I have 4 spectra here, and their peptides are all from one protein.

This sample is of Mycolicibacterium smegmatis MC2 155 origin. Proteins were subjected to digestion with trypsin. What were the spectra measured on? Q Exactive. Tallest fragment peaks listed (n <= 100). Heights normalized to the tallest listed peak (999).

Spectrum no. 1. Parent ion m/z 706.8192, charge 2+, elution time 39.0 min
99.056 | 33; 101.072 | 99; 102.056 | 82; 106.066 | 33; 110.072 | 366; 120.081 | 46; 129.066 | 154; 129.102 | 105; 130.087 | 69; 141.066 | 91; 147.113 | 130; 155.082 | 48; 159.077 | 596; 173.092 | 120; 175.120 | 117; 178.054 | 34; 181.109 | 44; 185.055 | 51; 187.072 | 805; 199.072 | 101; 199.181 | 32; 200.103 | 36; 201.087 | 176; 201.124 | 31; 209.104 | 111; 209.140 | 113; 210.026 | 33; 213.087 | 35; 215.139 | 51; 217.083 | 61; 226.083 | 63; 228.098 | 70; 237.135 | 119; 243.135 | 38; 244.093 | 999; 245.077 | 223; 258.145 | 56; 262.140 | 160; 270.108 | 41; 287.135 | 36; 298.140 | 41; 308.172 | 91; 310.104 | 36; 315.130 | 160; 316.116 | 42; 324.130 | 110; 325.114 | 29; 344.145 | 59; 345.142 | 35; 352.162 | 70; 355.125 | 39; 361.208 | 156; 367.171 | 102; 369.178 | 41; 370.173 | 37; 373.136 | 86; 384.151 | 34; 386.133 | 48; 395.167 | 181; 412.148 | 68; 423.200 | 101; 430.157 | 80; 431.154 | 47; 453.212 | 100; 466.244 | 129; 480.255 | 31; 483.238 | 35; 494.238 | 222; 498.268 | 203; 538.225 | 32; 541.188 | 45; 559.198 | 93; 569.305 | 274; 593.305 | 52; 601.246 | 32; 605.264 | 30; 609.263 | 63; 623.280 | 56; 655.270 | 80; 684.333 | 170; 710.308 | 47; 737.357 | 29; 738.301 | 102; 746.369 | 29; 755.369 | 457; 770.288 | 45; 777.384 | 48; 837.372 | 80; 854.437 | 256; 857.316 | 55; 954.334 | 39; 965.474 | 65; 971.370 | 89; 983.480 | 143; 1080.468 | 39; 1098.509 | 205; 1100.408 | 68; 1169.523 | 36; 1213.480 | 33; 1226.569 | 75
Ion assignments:
m/z 147.11: y1 +K
m/z 262.14: y2 +D
m/z 361.21: y3 +V
m/z 498.27: y4 +H
m/z 569.31: y5 +A
m/z 684.33: y6 +D
m/z 755.37: y7 +A
m/z 854.44: y8 +V
m/z 983.48: y9 +E
m/z 1098.51: y10 +D
m/z 1226.57: y12 +GA
m/z 187.07: b2 +DA
m/z 244.09: b3 +G
m/z 315.13: b4 +A
m/z 430.16: b5 +D
m/z 559.20: b6 +E
m/z 129.10: y1-H2O
m/z 130.09: y1-NH3
m/z 480.26: y4-H2O
m/z 737.36: y7-H2O
m/z 965.47: y9-H2O
m/z 483.24: y9-H2O 2+
m/z 226.08: b3-H2O
m/z 412.15: b5-H2O
m/z 541.19: b6-H2O
m/z 159.08: a2
m/z 287.14: a4
m/z 101.07: int AG-CO
m/z 129.07: int AG
m/z 181.11: int AH-CO
m/z 200.10: int AGA
m/z 209.10: int AH
m/z 209.14: int HV-CO
m/z 217.08: int DE-CO
m/z 237.14: int HV
m/z 245.08: int DE
m/z 308.17: int AHV
m/z 316.12: int ADE
m/z 324.13: int DAH
m/z 344.15: int DEV
m/z 352.16: int HVD
m/z 373.14: int GADE
m/z 395.17: int ADAH
m/z 423.20: int DAHV
m/z 102.06: E immonium
m/z 110.07: H immonium
ID: DAGADEVADAHVDK - 99%
Looks chimeric with: AEIENSDSDYDR (2+), giving y1 175.12, b2 201.09, y3 453.21, y5 655.27, y8 971.37, y9 1100.41

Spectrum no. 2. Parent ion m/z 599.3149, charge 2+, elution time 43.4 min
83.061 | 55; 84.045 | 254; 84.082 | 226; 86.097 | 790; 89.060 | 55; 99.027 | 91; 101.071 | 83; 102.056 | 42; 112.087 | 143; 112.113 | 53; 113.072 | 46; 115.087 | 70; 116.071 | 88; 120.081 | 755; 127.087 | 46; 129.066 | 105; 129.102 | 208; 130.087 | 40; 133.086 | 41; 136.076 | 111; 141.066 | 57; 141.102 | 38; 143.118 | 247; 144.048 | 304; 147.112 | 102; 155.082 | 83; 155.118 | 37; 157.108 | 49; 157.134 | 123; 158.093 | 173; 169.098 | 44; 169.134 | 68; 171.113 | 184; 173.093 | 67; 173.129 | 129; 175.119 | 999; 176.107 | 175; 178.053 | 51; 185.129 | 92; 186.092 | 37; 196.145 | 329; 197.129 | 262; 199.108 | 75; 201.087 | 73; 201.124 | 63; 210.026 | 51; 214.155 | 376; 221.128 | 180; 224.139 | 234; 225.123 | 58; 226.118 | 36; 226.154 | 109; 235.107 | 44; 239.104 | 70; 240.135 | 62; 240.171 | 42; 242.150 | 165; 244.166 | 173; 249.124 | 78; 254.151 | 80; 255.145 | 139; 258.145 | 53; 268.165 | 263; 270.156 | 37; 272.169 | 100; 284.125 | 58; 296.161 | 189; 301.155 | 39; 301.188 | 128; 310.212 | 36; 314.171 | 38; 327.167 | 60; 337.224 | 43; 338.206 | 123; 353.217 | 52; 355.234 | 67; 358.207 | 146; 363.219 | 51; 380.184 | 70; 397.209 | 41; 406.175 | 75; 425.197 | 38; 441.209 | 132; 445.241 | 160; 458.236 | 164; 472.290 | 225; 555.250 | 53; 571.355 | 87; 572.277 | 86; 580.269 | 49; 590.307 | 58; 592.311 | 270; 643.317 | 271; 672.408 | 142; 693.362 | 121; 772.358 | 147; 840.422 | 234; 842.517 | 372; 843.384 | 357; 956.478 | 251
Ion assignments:
m/z 175.12: y1 +R
m/z 458.24: y4 +PAD
m/z 572.28: y5 +N
m/z 643.32: y6 +A
m/z 772.36: y7 +E
m/z 956.48: y9 +IA
m/z 242.15: b2 +QL
m/z 355.23: b3 +I
m/z 157.11: y1-H2O
m/z 158.09: y1-NH3
m/z 441.21: y4-NH3
m/z 555.25: y5-NH3
m/z 224.14: b2-H2O
m/z 225.12: b2-NH3
m/z 337.22: b3-H2O
m/z 338.21: b3-NH3
m/z 101.07: a1
m/z 214.16: a2
m/z 590.31: precursor-H2O 2+
m/z 284.13: int PAD
m/z 296.16: int IAE-H2O
m/z 314.17: int IAE
m/z 84.05: E-H2O immonium
m/z 86.10: L/I immonium
m/z 102.06: E immonium
m/z 112.09: R-NH3 immonium
ID: QLIAEANPADR - 99%

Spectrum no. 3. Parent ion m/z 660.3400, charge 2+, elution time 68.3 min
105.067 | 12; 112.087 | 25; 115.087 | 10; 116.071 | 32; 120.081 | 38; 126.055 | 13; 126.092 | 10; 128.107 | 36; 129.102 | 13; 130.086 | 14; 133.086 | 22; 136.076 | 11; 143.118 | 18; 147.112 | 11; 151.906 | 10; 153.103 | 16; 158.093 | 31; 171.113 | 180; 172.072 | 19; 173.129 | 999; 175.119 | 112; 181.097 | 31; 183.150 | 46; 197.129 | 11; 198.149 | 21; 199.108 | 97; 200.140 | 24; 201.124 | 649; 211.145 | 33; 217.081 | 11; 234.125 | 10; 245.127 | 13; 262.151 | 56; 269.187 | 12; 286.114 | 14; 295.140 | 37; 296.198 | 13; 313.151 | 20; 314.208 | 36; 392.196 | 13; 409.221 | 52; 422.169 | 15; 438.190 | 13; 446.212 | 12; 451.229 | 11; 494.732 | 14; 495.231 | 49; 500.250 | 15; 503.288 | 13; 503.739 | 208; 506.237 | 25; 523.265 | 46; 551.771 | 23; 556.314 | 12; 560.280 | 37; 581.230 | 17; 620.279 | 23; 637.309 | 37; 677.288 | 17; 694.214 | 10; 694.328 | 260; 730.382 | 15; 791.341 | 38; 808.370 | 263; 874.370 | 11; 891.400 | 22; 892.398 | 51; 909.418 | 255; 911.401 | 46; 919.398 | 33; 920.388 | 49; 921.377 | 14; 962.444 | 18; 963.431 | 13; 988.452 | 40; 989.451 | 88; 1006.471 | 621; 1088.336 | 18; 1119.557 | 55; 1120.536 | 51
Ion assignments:
m/z 175.12: y1 +R
m/z 262.15: y2 +S
m/z 409.22: y3 +F
m/z 523.27: y4 +N
m/z 637.31: y5 +N
m/z 694.33: y6 +G
m/z 808.37: y7 +N
m/z 909.42: y8 +T
m/z 1006.47: y9 +P
m/z 503.74: y9 2+
m/z 1119.56: y10 +L
m/z 560.28: y10 2+
m/z 201.12: b2 +SI
m/z 314.21: b3 +L
m/z 158.09: y1-NH3
m/z 245.13: y2-NH3
m/z 392.20: y3-NH3
m/z 506.24: y4-NH3
m/z 620.28: y5-NH3
m/z 791.34: y7-NH3
m/z 891.40: y8-H2O
m/z 892.40: y8-NH3
m/z 446.21: y8-H2O 2+
m/z 988.45: y9-H2O
m/z 989.45: y9-NH3
m/z 494.73: y9-H2O 2+
m/z 495.23: y9-NH3 2+
m/z 551.77: y10-NH3 2+
m/z 296.20: b3-H2O
m/z 173.13: a2
m/z 171.11: int PT-CO
m/z 172.07: int NG
m/z 181.10: int PT-H2O
m/z 183.15: int LP-CO
m/z 199.11: int PT
m/z 211.15: int LP
m/z 286.11: int NGN
m/z 295.14: int PTN-H2O
m/z 313.15: int PTN
m/z 112.09: R-NH3 immonium
m/z 120.08: F immonium
ID: SILPTNGNNFSR - 99%

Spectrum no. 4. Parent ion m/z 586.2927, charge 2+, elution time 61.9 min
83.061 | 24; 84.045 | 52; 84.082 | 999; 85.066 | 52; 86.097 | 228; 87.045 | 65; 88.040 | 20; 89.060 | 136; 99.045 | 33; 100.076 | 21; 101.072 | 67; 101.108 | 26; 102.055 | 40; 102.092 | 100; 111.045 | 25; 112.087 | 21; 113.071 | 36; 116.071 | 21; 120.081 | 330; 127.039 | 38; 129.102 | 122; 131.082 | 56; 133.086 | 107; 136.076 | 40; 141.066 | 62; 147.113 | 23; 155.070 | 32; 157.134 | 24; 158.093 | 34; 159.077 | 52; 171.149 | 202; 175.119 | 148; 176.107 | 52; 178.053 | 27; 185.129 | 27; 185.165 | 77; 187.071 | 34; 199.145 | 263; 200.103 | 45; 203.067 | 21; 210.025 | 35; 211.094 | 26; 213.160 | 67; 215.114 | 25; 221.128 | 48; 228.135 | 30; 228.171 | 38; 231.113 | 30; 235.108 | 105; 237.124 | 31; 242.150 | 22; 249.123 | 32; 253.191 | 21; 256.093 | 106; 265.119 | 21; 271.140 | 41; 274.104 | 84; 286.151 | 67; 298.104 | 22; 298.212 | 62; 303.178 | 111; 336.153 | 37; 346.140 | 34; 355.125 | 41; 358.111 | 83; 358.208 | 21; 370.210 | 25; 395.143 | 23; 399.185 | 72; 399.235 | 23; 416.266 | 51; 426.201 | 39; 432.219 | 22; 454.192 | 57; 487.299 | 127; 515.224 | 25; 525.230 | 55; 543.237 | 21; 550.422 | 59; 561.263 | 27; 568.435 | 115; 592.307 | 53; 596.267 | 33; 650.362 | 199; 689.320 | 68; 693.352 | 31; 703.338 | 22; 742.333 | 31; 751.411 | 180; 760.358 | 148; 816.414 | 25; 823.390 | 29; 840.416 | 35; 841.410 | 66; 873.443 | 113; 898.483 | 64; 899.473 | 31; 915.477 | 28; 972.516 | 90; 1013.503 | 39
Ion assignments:
m/z 175.12: y1 +R
m/z 303.18: y2 +Q
m/z 416.27: y3 +I
m/z 487.30: y4 +A
m/z 650.36: y5 +Y
m/z 751.41: y6 +T
m/z 898.48: y7 +F
m/z 1013.50: y8 +D
m/z 159.08: b2 +AS
m/z 274.10: b3 +D
m/z 158.09: y1-NH3
m/z 286.15: y2-NH3
m/z 399.24: y3-NH3
m/z 141.07: b2-H2O
m/z 256.09: b3-H2O
m/z 131.08: a2
m/z 336.15: int TYA
m/z 84.05: Q-NH3 immonium
m/z 86.10: L/I immonium
m/z 88.04: D immonium
m/z 101.07: Q immonium
m/z 112.09: R-NH3 immonium
m/z 120.08: F immonium
m/z 136.08: Y immonium
ID: ASDFTYAIQR - 99%

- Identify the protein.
  Extracellular solute-binding protein, family protein 5, putative (MSMEG_0643, A0QQ65).

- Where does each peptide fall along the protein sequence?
  ASDFTYAIQR (125-134), DAGADEVADAHVDK (243-256), QLIAEANPADR (376-386), SILPTNGNNFSR (464-475).

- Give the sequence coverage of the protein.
  The sequence coverage is 47 of 551 residues, equal to 9%.